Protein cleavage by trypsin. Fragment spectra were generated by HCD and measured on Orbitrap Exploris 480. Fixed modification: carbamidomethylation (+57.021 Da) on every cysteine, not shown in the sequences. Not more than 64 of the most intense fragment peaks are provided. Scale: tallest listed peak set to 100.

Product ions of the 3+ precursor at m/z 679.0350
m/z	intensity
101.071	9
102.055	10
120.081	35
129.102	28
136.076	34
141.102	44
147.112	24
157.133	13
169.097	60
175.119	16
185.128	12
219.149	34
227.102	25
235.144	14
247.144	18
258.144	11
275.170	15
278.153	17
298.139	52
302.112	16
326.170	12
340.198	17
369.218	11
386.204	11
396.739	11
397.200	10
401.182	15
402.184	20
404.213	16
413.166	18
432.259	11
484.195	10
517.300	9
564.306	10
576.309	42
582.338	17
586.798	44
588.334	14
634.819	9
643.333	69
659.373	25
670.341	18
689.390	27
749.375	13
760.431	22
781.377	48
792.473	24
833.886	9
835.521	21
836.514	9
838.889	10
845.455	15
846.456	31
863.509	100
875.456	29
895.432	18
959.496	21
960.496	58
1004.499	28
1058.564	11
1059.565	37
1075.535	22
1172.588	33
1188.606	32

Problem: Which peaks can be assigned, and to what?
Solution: 175.119 y1, 576.309 y5, 689.390 y6, 760.431 y7, 875.456 y8, 1004.499 y9, 1075.535 y10, 1172.588 y11, 586.798 y11^2, 582.338 b5, 340.198 b6^2, 792.473 b7, 396.739 b7^2, 863.509 b8, 432.259 b8^2, 670.341 y13-NH3^2, 101.071 a1, 413.166 int. PAED, 102.055 imm E

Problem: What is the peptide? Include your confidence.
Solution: QSRPLPLAPAEDAISQSVR (almost certain)
Likely co-fragmented peptide: APEVNWAAIEQK (2+, m/z 678.35): 147.112 y1, 169.097 b2, 275.170 y2, 298.139 b3, 404.213 y3, 517.300 y4, 588.334 y5, 659.373 y6, 845.455 y7, 959.496 y8, 1058.564 y9